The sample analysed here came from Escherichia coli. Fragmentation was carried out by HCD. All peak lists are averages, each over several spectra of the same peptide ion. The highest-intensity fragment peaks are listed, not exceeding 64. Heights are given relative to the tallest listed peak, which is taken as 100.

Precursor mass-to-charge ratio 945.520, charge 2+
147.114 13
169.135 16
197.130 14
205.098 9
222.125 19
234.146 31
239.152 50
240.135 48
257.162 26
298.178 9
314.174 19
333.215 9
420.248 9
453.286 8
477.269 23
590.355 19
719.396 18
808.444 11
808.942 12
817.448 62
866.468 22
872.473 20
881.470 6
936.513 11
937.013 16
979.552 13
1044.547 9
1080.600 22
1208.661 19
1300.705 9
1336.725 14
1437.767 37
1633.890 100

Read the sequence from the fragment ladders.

The uncharged mass of the precursor at m/z 945.520 (2+) is 1889.025 Da.

y fragments, read from the C-terminus, starting with one water and one proton (19.018):
y1 147.114: +128.096 = K
y2 234.146: +87.032 = S
y3 333.215: +99.069 = V
y4 420.248: +87.033 = S
y5 477.269: +57.021 = G
y6 590.355: +113.086 = L/I
y7 719.396: +129.041 = E
y8 866.468: +147.072 = F
y9 979.552: +113.084 = L/I
y10 1080.600: +101.048 = T
y11 1208.661: +128.061 = Q
y12 1336.725: +128.064 = Q
y13 1437.767: +101.042 = T
y15 1633.890: +196.123 = a gap that fits P + V (order open)
Delta (MH+ - last y): 256.14 = a gap that fits K + Q (order open)

Beginning at a proton (1.007), read the b ions from the N-terminus:
b2 257.162: +256.155 = a gap that fits K + Q (order open)
b4 453.286: +196.124 = a gap that fits P + V (order open)
b 1300.705: +847.419 = an unread stretch

Putting the steps together: {256.155}{196.124}TQQTLFELGSVSK. This is not a full sequence. I and L are not distinguished.

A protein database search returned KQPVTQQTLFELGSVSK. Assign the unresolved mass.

KQ accounts for the 256.155 gap (calc. 256.154).
PV accounts for the 196.124 gap (calc. 196.121).
Calculated mass 1889.026 Da; observed 1889.025 Da.

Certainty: secure, 99%
Matched peaks:
y1 147.11
internal-PV-CO 169.14
internal-PV 197.13
y2 234.15
b2-H2O 239.15
b2-NH3 240.14
b2 257.16
internal-PVT 298.18
y3 333.22
y4 420.25
b4 453.29
y5 477.27
y6 590.36
y7 719.40
y15-H2O^2+ 808.44
y15-NH3^2+ 808.94
y15^2+ 817.45
y8 866.47
b16^2+ 872.47
y16^2+ 881.47
p-H2O^2+ 936.51
p-NH3^2+ 937.01
y9 979.55
y10 1080.60
y11 1208.66
b11 1300.71
y12 1336.73
y13 1437.77
y15 1633.89